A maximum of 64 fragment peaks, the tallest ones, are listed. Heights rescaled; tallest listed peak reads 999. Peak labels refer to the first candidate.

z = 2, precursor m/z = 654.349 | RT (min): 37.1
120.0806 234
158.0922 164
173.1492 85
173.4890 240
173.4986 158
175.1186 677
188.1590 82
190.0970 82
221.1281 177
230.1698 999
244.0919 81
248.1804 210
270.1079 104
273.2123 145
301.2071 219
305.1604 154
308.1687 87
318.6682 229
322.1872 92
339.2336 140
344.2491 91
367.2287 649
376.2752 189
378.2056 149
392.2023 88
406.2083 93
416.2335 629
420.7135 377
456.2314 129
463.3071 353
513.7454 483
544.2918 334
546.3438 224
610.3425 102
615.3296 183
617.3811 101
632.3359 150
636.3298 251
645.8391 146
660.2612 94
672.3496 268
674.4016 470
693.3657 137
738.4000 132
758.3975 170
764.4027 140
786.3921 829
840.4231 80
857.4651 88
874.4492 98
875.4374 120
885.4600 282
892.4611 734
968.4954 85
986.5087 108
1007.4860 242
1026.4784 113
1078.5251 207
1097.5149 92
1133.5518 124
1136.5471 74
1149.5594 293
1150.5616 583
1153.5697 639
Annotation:
mz,ion
120.0806,imm. F
158.0922,y1-NH3+
175.1186,y1+
230.1698,whole tag
244.0919,internal DQ
273.2123,a1+
301.2071,b1+
305.1604,y2-NH3+
322.1872,y2+
406.2083,y3-NH3+
416.2335,b2+
544.2918,b3+
615.3296,b4+
645.8391,prec-NH3++
672.3496,b5+
693.3657,y6+
758.3975,a6+
764.4027,y7+
786.3921,b6+
857.4651,a7+
874.4492,y8-H2O+
875.4374,y8-NH3+
885.4600,b7+
892.4611,y8+
968.4954,b8-H2O+
986.5087,b8+
1007.4860,y9+
Putative IDs:
1. (+229.16)-ADQAGNVTFR | confident
Chemical formula: C53[13C]4H91N16[15N]O18 | Precursor neutral mass: 1306.683 Da | Order not fixed by the main ion series: none
Looks chimeric with: (+229.16)-HPGDFGADAQGAM(+15.99)SK(+229.16) [z=3] - y1+ 376.2752, y2+ 463.3071, y3+ 610.3425, b4+ 636.3298, y5+ 738.4000, b6+ 840.4231, b8+ 1026.4784, b9+ 1097.5149

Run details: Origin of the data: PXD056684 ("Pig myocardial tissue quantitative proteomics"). The biological source of the sample is Sus scrofa domesticus. The study asks how low cumulative doses of doxorubicin affect the myocardium of pigs with pre-existing left ventricular pressure overload from aortic banding. Sixteen pigs were split into control, doxorubicin, banding and banding plus doxorubicin groups, and the heart tissue was analysed by TMT10plex quantitative proteomics, with groups mixed within each multiplex run. The sample: strain: Large White; material: myocardial tissue. Proteolysis: trypsin. Note that the data were acquired on Orbitrap Fusion with HCD fragmentation.